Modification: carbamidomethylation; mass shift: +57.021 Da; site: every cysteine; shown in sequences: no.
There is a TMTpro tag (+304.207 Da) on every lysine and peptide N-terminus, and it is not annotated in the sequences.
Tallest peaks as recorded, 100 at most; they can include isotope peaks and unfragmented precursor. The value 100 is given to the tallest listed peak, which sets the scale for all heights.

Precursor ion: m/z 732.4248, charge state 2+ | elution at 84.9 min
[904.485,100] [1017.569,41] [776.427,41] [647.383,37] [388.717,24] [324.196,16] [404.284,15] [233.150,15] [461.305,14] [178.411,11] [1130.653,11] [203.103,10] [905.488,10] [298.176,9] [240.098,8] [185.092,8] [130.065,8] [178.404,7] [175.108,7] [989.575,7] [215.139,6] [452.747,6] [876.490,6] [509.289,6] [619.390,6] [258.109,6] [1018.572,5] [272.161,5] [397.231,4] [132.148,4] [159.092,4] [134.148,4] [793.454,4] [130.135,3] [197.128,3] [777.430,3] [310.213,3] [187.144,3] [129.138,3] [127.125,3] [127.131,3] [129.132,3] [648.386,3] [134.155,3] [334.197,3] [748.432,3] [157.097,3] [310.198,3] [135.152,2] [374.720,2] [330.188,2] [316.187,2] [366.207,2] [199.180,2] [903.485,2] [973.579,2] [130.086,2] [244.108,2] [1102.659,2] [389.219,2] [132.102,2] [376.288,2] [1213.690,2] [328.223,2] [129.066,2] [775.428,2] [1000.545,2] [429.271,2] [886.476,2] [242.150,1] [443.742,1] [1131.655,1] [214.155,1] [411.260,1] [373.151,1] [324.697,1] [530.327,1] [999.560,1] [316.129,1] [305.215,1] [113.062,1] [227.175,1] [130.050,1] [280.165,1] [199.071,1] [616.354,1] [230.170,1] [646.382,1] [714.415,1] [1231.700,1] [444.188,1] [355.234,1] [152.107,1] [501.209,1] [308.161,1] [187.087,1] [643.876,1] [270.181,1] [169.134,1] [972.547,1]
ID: VGWEQLLTTI - 99%
Modifications: only the fixed ones; Elemental formula: C62[13C]7H111N13[15N]2O19; Monoisotopic mass: 1462.8356 Da; Measured neutral mass: 1462.835 Da; Order taken from the database: T9-I10
Ion assignments: tag reporter (127.13) | tag reporter (127.13) | tag reporter (129.13) | tag reporter (129.14) | tag reporter (130.14) | tag reporter (132.15) | tag reporter (134.15) | tag reporter (134.16) | tag reporter (135.15) | imm W (159.09) | internal-TT-CO (175.11) | internal-TT-H2O (185.09) | internal-LL-CO (199.18) | internal-TT (203.10) | internal-QL-CO (214.16) | y2-H2O (215.14) | internal-LL (227.18) | y2 (233.15) | internal-EQ-H2O (240.10) | internal-QL (242.15) | internal-GW (244.11) | internal-EQ (258.11) | cleaved tag (305.22) | internal-LLT-H2O (310.21) | internal-WE (316.13) | y3-H2O (316.19) | internal-LLT (328.22) | y3 (334.20) | internal-QLL (355.23) | internal-GWE (373.15) | a1 (376.29) | b1 (404.28) | y4-H2O (429.27) | internal-WEQ (444.19) | b2 (461.31) | internal-GWEQ (501.21) | a3 (619.39) | b3 (647.38) | b3+i (648.39) | a4 (748.43) | b4 (776.43) | b4+i (777.43) | a5 (876.49) | b5-H2O (886.48) | b5 (904.49) | b5+i (905.49) | a6 (989.58) | b6-H2O (999.56) | b6-NH3 (1000.55) | b6 (1017.57) | b6+i (1018.57) | a7 (1102.66) | b7 (1130.65) | b7+i (1131.66) | b8-H2O (1213.69) | b8 (1231.70)

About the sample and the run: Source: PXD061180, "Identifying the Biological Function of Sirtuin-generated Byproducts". This sample is of Homo sapiens origin. Sample details: strain: HCT116; material: cell lysate; extract: soluble fraction after 48-58 °C heat gradient; multiplexed treatments: water control, O-acetyl-ADP-ribose, ADP-ribose, nicotinamide, NAD, AMP (1 mM each). Proteins were digested with trypsin. The measurements used Orbitrap Fusion Lumos as the mass spectrometer and HCD for fragmentation.